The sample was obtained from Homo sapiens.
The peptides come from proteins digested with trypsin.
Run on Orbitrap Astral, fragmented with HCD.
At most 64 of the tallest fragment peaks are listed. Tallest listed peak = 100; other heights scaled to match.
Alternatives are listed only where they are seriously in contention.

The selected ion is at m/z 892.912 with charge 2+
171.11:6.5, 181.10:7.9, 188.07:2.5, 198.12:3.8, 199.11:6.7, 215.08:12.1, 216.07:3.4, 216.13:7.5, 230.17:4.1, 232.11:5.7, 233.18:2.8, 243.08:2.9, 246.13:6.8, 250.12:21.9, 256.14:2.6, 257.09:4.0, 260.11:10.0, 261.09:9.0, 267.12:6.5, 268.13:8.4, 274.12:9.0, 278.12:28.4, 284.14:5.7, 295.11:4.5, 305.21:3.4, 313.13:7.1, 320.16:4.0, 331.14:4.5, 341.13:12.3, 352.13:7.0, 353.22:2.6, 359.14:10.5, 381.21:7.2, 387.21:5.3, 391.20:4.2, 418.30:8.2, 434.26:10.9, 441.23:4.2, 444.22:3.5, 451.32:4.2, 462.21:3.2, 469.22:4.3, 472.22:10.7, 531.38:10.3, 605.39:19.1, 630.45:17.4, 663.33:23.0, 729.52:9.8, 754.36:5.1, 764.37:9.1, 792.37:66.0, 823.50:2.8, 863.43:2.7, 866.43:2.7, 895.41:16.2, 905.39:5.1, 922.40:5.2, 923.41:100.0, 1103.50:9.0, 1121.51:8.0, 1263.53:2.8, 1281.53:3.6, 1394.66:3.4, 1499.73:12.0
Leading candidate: [+304.2071]-ENDEMPTC[+57.0215]LLC[+57.0215]V
Match probability: 99%
PTMs: a TMTpro tag on the N-terminus, carbamidomethylation on C8 and carbamidomethylation on C11; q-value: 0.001; Protein: Mimecan (OGN, P20774); Observed mass: 1783.809 Da; Order taken from the database: N2-D3, P6-T7, C11-V12
Peak annotations:
171.11:6.5 (int(PT-28)), 181.10:7.9 (int(PT-18)), 188.07:2.5 (n/a), 198.12:3.8 (n/a), 199.11:6.7 (int(PT)), 215.08:12.1 (n/a), 216.07:3.4 (n/a), 216.13:7.5 (n/a), 230.17:4.1 (n/a), 232.11:5.7 (n/a), 233.18:2.8 (n/a), 243.08:2.9 (int(EM-18)), 246.13:6.8 (int(C[+57.0215]L-28)), 250.12:21.9 (n/a), 256.14:2.6 (n/a), 257.09:4.0 (n/a), 260.11:10.0 (y2-18), 261.09:9.0 (int(EM)), 267.12:6.5 (n/a), 268.13:8.4 (n/a), 274.12:9.0 (int(C[+57.0215]L)), 278.12:28.4 (y2), 284.14:5.7 (n/a), 295.11:4.5 (n/a), 305.21:3.4 (whole tag), 313.13:7.1 (n/a), 320.16:4.0 (n/a), 331.14:4.5 (n/a), 341.13:12.3 (int(PTC[+57.0215]-18)), 352.13:7.0 (n/a), 353.22:2.6 (n/a), 359.14:10.5 (int(PTC[+57.0215])), 381.21:7.2 (n/a), 387.21:5.3 (int(C[+57.0215]LL)), 391.20:4.2 (y3), 418.30:8.2 (n/a), 434.26:10.9 (b1), 441.23:4.2 (n/a), 444.22:3.5 (n/a), 451.32:4.2 (n/a), 462.21:3.2 (n/a), 469.22:4.3 (n/a), 472.22:10.7 (int(PTC[+57.0215]L)), 531.38:10.3 (n/a), 605.39:19.1 (n/a), 630.45:17.4 (n/a), 663.33:23.0 (b3), 729.52:9.8 (n/a), 754.36:5.1 (n/a), 764.37:9.1 (a4), 792.37:66.0 (b4), 823.50:2.8 (n/a), 863.43:2.7 (n/a), 866.43:2.7 (n/a), 895.41:16.2 (a5), 905.39:5.1 (b5-18), 922.40:5.2 (n/a), 923.41:100.0 (b5), 1103.50:9.0 (b7-18), 1121.51:8.0 (b7), 1263.53:2.8 (b8-18), 1281.53:3.6 (b8), 1394.66:3.4 (n/a), 1499.73:12.0 (n/a)